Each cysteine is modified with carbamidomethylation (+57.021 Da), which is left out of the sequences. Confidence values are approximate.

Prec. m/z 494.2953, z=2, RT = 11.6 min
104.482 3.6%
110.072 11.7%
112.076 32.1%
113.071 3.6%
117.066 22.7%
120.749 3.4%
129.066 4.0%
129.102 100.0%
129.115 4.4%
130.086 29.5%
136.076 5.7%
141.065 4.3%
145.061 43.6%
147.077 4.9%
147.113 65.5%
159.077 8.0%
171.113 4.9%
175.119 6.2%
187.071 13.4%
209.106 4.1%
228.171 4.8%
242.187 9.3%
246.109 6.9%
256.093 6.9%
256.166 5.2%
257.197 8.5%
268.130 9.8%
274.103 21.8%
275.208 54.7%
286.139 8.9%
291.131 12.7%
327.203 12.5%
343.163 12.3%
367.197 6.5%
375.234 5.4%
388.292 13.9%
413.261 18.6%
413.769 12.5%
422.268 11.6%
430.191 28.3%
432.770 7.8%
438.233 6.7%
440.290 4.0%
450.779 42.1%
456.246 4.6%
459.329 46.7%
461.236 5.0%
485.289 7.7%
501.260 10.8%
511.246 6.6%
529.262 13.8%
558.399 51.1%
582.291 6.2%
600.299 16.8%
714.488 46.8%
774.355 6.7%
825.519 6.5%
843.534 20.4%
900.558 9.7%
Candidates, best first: {"SGEK(fo)VAIKK": "90%"}
Formula: C43H78N12O14 | Theoretical neutral mass: 986.5760 Da | Mass error: +0.0 ppm | Intensity explained: 83% | Bond coverage: 8 of 8 | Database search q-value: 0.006 | Organism: Homo sapiens | Observed mass: 986.576 Da | Residues the ladder does not order: none
Ions assigned:
104.482 3.6% ?
110.072 11.7% ?
112.076 32.1% ?
113.071 3.6% ?
117.066 22.7% a(2)
120.749 3.4% ?
129.066 4.0% ?
129.102 100.0% y(1)-H2O
129.115 4.4% ?
130.086 29.5% y(1)-NH3
136.076 5.7% ?
141.065 4.3% ?
145.061 43.6% b(2)
147.077 4.9% ?
147.113 65.5% y(1)
159.077 8.0% internal GE-CO
171.113 4.9% internal VA
175.119 6.2% ?
187.071 13.4% internal GE
209.106 4.1% ?
228.171 4.8% internal K(fo)V-CO
242.187 9.3% internal IK
246.109 6.9% a(3)
256.093 6.9% b(3)-H2O
256.166 5.2% internal K(fo)V
257.197 8.5% y(2)-H2O
268.130 9.8% internal EK(fo)-H2O
274.103 21.8% b(3)
275.208 54.7% y(2)
286.139 8.9% internal EK(fo)
291.131 12.7% ?
327.203 12.5% internal K(fo)VA
343.163 12.3% internal GEK(fo)
367.197 6.5% ?
375.234 5.4% ?
388.292 13.9% y(3)
413.261 18.6% y(7)-H2O 2+
413.769 12.5% ?
422.268 11.6% y(7) 2+
430.191 28.3% b(4)
432.770 7.8% ?
438.233 6.7% ?
440.290 4.0% internal K(fo)VAI
450.779 42.1% y(8) 2+
456.246 4.6% internal EK(fo)VA
459.329 46.7% y(4)
461.236 5.0% ?
485.289 7.7% precursor-H2O 2+
501.260 10.8% ?
511.246 6.6% b(5)-H2O
529.262 13.8% b(5)
558.399 51.1% y(5)
582.291 6.2% b(6)-H2O
600.299 16.8% b(6)
714.488 46.8% y(6)
774.355 6.7% ?
825.519 6.5% y(7)-H2O
843.534 20.4% y(7)
900.558 9.7% y(8)

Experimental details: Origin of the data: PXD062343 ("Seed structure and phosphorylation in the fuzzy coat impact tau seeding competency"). The sample originates from Homo sapiens. Conditions of this sample: treatment: SAPK4 (MAPK13) kinase. Digestion: trypsin. Fragmentation: HCD; instrument: Orbitrap Exploris 480.